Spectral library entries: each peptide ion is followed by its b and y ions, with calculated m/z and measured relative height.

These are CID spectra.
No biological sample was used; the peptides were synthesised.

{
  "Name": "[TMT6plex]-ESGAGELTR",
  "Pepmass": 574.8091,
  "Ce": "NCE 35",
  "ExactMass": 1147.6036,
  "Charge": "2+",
  "x": [175.119,259.650,276.167,288.161,359.213,389.251,446.245,503.266,518.293,631.325,646.352,703.373,760.367,790.405,873.452,974.499],
  "y": [15.0,8.0,2.0,1.0,26.0,43.0,13.0,16.0,4.0,16.0,7.0,17.0,100.0,51.0,41.0,32.0],
  "ion": ["y1","y4++","y2","y5++","b1","y3","b2","b3","y4","b5","y6","y7","b6","y8","b7","b8"]
}

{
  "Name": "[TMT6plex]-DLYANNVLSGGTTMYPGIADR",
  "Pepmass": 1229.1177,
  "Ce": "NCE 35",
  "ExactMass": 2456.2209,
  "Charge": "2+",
  "x": [345.197,361.183,458.281,474.267,531.289,621.345,628.341,692.382,719.853,791.405,806.425,883.431,918.949,920.468,922.445,1019.536,1023.493,1124.541,1132.620,1181.562,1219.652,1238.583,1276.673,1325.615,1333.695,1434.743,1438.699,1535.790,1537.768,1651.811,1666.831,1765.854,1829.894,1836.891,1983.968,1999.954],
  "y": [14.0,3.0,28.0,2.0,9.0,53.0,100.0,28.0,1.0,43.0,34.0,2.0,3.0,69.0,17.0,90.0,35.0,14.0,85.0,20.0,2.0,35.0,14.0,97.0,12.0,17.0,84.0,11.0,24.0,22.0,21.0,20.0,56.0,29.0,4.0,10.0],
  "ion": ["b1","y3","b2","y4","y5","b3","y6","b4","y14++","y7","b5","y17++","y18++","b6","y8","b7","y9","y10","b8","y11","b9","y12","b10","y13","b11","b12","y14","b13","y15","y16","b14","y17","b15","y18","b17","y19"]
}

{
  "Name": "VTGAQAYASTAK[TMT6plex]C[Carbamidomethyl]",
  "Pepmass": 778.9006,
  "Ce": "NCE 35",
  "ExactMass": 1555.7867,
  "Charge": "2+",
  "x": [329.182,433.734,457.241,528.278,536.306,607.344,614.813,650.332,678.843,689.880,691.341,708.391,729.366,762.378,795.423,849.410,866.460,950.458,1021.495,1029.524,1100.561,1228.619,1356.678,1378.753],
  "y": [3.0,1.0,8.0,14.0,52.0,41.0,10.0,4.0,5.0,100.0,32.0,41.0,8.0,27.0,80.0,9.0,81.0,8.0,14.0,66.0,35.0,9.0,1.0,1.0],
  "ion": ["b4","y6++","b5","b6","y2","y3","y9++","y10++","y11++","b12++","b7","y4","y12++","b8","y5","b9","y6","b10","b11","y7","y8","y9","y11","b12"]
}

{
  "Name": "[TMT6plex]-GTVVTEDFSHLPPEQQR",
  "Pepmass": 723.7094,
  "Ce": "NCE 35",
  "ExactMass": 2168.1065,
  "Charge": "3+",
  "x": [377.696,388.239,431.236,434.238,487.308,502.767,546.283,560.279,586.376,619.817,651.830,657.331,677.331,687.424,708.372,741.852,754.384,756.898,792.376,805.425,816.466,841.910,867.468,869.946,891.444,931.493,941.968,998.005,1004.527,1078.562,1091.559,1165.594,1415.737],
  "y": [4.0,1.0,3.0,1.0,3.0,4.0,2.0,2.0,7.0,7.0,40.0,9.0,7.0,21.0,63.0,3.0,100.0,6.0,1.0,3.0,3.0,2.0,13.0,3.0,3.0,15.0,2.0,8.0,4.0,5.0,1.0,11.0,1.0],
  "ion": ["y6++","b2","y3","y7++","b3","y8++","y9++","y4","b4","y10++","b10++","y5","y11++","b5","b11++","y12++","y6","b12++","y13++","b13++","b6","y14++","y7","b14++","y15++","b7","y16++","b16++","y8","b8","y9","b9","b11"]
}